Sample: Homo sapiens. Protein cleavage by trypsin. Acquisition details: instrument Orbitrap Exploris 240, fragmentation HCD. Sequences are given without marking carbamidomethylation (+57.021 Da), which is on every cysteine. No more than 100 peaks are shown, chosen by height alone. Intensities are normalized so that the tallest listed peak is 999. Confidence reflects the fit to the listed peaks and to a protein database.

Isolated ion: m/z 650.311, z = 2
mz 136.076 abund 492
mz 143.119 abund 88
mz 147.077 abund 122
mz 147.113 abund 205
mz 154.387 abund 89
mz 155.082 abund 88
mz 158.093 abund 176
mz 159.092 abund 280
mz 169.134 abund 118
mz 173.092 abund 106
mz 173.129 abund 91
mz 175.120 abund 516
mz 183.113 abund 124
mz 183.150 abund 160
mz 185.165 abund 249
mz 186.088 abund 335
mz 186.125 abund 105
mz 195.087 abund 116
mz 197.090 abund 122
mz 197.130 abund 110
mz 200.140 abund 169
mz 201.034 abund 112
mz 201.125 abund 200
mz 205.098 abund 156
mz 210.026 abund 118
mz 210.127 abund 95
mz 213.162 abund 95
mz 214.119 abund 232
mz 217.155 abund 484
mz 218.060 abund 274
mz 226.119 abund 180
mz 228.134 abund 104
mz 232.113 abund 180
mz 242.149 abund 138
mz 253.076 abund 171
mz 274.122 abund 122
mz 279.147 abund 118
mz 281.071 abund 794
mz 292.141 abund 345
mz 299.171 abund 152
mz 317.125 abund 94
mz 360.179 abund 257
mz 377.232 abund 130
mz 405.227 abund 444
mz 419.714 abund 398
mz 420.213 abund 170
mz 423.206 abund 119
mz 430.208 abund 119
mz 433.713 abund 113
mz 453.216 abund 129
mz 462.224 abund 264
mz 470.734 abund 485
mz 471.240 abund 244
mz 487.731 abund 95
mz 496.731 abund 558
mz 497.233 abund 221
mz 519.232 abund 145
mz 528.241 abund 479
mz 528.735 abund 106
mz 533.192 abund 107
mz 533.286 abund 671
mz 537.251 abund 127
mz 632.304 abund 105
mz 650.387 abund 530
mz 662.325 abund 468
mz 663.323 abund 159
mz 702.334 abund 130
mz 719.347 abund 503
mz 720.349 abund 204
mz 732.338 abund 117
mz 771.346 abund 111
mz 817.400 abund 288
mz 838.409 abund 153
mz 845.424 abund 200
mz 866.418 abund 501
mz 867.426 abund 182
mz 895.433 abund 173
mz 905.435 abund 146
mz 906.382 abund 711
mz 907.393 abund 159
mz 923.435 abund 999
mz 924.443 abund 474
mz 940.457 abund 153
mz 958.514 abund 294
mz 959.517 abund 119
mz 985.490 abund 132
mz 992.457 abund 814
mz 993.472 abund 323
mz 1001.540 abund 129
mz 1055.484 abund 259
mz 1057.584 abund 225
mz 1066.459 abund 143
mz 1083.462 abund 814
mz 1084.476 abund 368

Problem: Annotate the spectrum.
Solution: 923.435 -> b9, 1083.462 -> b10, 533.286 -> b5, 719.347 -> b7, 866.418 -> b8, 217.155 -> y2, 924.443 -> b9 M+1, 662.325 -> b6, 405.227 -> b4, 292.141 -> b3, 462.224 -> b9^2, 360.179 -> b7^2, 720.349 -> b7 M+1, 867.426 -> b8 M+1, 663.323 -> b6 M+1, 905.435 -> b9-18, 377.232 -> a4, 453.216 -> b9-18^2, 433.713 -> b8^2, 155.082 -> b2

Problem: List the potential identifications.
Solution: PGHLQEGFGCVV [very high]

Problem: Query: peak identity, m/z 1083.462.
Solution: At m/z 1083.462: b10, corresponding to the first 10 residues (PGHLQEGFGC), charge 1+.

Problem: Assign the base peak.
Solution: That peak, m/z 923.435, is b9: the first 9 residues (PGHLQEGFG), charge 1+.

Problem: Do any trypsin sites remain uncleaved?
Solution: None were missed.